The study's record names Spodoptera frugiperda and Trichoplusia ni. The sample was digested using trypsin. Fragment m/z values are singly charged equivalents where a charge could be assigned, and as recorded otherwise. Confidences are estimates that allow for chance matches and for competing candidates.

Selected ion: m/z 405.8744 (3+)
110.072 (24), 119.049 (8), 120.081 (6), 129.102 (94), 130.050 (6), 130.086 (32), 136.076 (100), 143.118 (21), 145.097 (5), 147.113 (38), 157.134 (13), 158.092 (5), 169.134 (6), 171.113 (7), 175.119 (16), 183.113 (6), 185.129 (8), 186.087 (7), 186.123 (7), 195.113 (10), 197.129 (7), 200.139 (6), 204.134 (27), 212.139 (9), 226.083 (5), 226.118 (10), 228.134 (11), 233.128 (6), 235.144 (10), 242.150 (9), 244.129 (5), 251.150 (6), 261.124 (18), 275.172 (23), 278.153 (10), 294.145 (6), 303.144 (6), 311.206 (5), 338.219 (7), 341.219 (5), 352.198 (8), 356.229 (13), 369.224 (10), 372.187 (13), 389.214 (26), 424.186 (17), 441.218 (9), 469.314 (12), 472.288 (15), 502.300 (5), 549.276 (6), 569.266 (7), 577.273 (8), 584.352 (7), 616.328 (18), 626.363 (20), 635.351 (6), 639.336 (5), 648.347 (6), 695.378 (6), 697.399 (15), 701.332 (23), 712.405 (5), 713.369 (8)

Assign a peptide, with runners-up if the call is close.
VATDKPYYMK
Chance of being right: 0.99
Alternative assignments: none

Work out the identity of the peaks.
- 136.08: imm. Y
- 129.10: y1-H2O
- 147.11: y1
- 130.09: y1-NH3
- 701.33: y5
- 143.12: a2
- 261.12: y2-NH3
- 424.19: y3-NH3
- 278.15: y2
- 441.22: y3
- 171.11: b2

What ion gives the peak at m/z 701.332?
The peak at m/z 701.332 is y5: the last 5 residues (PYYMK), charge 1+.

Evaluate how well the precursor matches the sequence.
Expected m/z 405.8741; deviation +0.7 ppm.